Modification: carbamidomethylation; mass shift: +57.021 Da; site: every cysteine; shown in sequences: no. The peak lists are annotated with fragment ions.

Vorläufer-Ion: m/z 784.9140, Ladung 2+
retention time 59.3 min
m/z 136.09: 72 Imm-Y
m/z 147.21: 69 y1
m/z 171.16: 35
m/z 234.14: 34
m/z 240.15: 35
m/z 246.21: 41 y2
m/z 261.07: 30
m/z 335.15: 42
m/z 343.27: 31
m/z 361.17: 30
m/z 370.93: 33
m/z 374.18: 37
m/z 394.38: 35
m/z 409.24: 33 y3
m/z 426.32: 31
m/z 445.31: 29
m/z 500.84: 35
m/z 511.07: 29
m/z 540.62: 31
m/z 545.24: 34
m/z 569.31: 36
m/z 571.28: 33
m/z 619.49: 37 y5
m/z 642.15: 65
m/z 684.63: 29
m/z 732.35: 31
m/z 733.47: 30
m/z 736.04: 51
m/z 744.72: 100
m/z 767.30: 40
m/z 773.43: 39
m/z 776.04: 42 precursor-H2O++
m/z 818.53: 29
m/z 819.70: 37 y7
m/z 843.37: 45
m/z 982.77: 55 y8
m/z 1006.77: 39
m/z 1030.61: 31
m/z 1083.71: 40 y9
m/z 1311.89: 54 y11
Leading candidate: EKDLTYEAPLYVK, 99%
Formula: C73H113N15O23
Theoretical neutral mass: 1567.8134 Da
Precursor error: +0.0 ppm
Matched intensity: 30%
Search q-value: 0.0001
Source protein: DNA-directed RNA polymerase subunit beta (rpoB, Q9RVV9)
Position in protein: 93-105
Protein's organism: Deinococcus radiodurans
Observed mass: 1567.813 Da

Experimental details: Proteins were subjected to digestion with trypsin. The method of fragmentation was HCD. Low-resolution MS/MS; allow 0.5 m/z on fragment masses.